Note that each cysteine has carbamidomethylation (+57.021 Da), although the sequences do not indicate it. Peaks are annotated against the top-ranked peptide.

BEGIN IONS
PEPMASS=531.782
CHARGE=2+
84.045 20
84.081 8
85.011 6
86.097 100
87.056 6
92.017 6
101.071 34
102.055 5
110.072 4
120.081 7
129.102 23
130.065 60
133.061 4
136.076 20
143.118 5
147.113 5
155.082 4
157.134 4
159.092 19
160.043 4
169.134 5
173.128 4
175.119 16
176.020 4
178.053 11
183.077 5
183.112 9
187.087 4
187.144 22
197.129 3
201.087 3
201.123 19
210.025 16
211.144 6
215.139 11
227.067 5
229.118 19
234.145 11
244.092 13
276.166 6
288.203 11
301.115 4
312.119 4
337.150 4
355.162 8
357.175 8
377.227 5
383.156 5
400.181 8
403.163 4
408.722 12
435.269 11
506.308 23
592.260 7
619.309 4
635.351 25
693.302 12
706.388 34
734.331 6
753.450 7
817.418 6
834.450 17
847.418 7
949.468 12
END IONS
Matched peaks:
  175.119 y1 +R
  288.203 y2 +L
  435.269 y3 +F
  506.308 y4 +A
  635.351 y5 +E
  706.388 y6 +A
  834.450 y7 +Q
  949.468 y8 +D
  229.118 b2 +LD
  357.175 b3 +Q
  817.418 y7-17
  408.722 y7-18^2+
  201.123 a2
  183.077 internal AE-18
  201.087 internal AE
  244.092 internal DQ
  400.181 internal QAEA
  84.045 E-18 immonium
  86.097 L/I immonium
  101.071 Q immonium
  102.055 E immonium
  120.081 F immonium
Match: LDQAEAFLR
Reliability: 99%
Mods: none
Elemental formula: C47H75N13O15
Calculated monoisotopic mass: 1061.5506 Da
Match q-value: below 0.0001
Neutral mass: 1061.549 Da
Residues the ladder does not order: none

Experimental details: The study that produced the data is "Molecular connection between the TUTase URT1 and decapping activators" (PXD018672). This one is from Arabidopsis thaliana. The protein sample was treated with trypsin for digestion.